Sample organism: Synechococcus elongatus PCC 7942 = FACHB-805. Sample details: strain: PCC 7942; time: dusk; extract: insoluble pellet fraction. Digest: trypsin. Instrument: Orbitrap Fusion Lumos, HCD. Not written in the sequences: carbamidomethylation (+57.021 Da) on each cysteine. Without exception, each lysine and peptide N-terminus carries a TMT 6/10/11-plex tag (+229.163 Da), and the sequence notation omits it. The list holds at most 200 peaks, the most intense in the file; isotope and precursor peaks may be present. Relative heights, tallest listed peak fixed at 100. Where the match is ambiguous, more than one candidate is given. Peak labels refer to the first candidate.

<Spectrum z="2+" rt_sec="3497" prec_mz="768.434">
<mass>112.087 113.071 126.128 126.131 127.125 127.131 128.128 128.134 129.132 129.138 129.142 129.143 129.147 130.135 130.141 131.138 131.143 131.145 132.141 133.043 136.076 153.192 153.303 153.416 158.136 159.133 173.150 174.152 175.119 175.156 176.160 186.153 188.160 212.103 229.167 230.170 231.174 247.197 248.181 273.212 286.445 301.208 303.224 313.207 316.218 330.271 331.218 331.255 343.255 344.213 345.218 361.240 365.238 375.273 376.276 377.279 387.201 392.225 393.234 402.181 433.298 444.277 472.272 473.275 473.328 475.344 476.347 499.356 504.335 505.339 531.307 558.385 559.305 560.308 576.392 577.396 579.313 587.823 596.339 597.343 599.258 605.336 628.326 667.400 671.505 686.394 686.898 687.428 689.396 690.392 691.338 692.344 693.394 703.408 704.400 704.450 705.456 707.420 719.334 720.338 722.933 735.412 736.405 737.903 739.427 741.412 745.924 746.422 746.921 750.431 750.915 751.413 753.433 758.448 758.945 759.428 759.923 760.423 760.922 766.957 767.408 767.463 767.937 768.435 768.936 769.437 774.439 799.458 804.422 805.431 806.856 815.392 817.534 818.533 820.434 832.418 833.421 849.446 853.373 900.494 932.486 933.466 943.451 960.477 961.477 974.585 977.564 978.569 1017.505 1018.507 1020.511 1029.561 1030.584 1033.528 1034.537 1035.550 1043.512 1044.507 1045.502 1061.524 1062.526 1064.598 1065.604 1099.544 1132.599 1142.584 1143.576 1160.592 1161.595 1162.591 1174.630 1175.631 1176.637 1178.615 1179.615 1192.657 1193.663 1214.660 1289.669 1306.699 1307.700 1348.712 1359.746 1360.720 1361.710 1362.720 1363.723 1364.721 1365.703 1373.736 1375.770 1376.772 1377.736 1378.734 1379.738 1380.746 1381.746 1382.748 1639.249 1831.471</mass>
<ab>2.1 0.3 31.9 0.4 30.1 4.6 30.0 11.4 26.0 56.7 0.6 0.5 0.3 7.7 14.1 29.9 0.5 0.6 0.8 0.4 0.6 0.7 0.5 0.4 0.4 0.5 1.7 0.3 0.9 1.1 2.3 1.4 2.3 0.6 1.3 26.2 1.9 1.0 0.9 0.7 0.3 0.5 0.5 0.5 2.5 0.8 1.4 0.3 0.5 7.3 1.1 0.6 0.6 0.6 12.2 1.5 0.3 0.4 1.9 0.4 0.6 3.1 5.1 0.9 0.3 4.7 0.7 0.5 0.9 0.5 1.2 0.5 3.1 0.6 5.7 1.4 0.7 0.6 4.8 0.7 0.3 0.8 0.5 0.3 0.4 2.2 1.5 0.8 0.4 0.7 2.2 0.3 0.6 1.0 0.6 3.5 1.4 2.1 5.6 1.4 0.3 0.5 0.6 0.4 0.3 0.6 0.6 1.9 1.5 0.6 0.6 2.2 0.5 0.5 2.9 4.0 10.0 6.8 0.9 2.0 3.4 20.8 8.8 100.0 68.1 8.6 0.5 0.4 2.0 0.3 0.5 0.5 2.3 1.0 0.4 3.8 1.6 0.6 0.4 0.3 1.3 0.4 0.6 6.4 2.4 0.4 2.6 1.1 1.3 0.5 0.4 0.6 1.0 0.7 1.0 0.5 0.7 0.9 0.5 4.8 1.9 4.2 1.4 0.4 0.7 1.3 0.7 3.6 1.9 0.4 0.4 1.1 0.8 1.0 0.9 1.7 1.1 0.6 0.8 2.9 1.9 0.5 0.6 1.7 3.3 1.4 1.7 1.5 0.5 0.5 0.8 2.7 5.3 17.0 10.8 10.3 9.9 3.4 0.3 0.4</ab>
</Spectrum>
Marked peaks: 126.128 [reporter]; 126.131 [reporter]; 127.125 [reporter]; 127.131 [reporter]; 128.128 [reporter]; 128.134 [reporter]; 129.132 [reporter]; 129.138 [reporter]; 129.142 [reporter]; 129.143 [reporter]; 130.135 [reporter]; 130.141 [reporter]; 131.138 [reporter]; 131.143 [reporter]; 131.145 [reporter]; 132.141 [reporter iso1]; 133.043 [imm C(cam)]; 230.170 [cleaved tag]; 231.174 [cleaved tag iso1]; 316.218 [a_1]; 344.213 [b_1]; 345.218 [b_1 iso1]; 376.276 [y_1]; 377.279 [y_1 iso1]; 402.181 [int. CLQ]; 444.277 [a_2]; 472.272 [b_2]; 473.275 [b_2 iso1]; 475.344 [y_2]; 476.347 [y_2 iso1]; 531.307 [a_3]; 558.385 [y_3-H2O]; 559.305 [b_3]; 560.308 [b_3 iso1]; 576.392 [y_3]; 577.396 [y_3 iso1]; 587.823 [y_8-H2O 2+]; 687.428 [y_4-NH3]; 691.338 [a_4]; 692.344 [a_4 iso1]; 704.450 [y_4]; 705.456 [y_4 iso1]; 719.334 [b_4]; 720.338 [b_4 iso1]; 759.428 [parent-H2O 2+]; 759.923 [parent-NH3 2+]; 760.423 [parent-NH3 2+ iso1]; 760.922 [parent-NH3 2+ iso2]; 768.435 [parent 2+]; 768.936 [parent 2+ iso1]; 769.437 [parent 2+ iso2]; 804.422 [a_5]; 805.431 [a_5 iso1]; 815.392 [b_5-NH3]; 817.534 [y_5]; 818.533 [y_5 iso1]; 832.418 [b_5]; 833.421 [b_5 iso1]; 932.486 [a_6]; 943.451 [b_6-NH3]; 960.477 [b_6]; 961.477 [b_6 iso1]; 977.564 [y_6]; 978.569 [y_6 iso1]; 1033.528 [a_7]; 1043.512 [b_7-H2O]; 1044.507 [b_7-NH3]; 1045.502 [b_7-NH3 iso1]; 1061.524 [b_7]; 1062.526 [b_7 iso1]; 1064.598 [y_7]; 1065.604 [y_7 iso1]; 1132.599 [a_8]; 1142.584 [b_8-H2O]; 1143.576 [b_8-H2O iso1]; 1160.592 [b_8]; 1161.595 [b_8 iso1]; 1162.591 [b_8 iso2]; 1175.631 [y_8-NH3]; 1176.637 [y_8-NH3 iso1]; 1192.657 [y_8]; 1193.663 [y_8 iso1]
Ranked matches: {"NQSCLQTVK": "firm"}
Modifications: only the fixed ones
Intensity explained: 76%
Cleavages seen: 8 of 8
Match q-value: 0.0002
From protein: Glycosyltransferase (Synpcc7942_0050, Q31S87)
Taxon: Synechococcus elongatus
Order taken from the database: none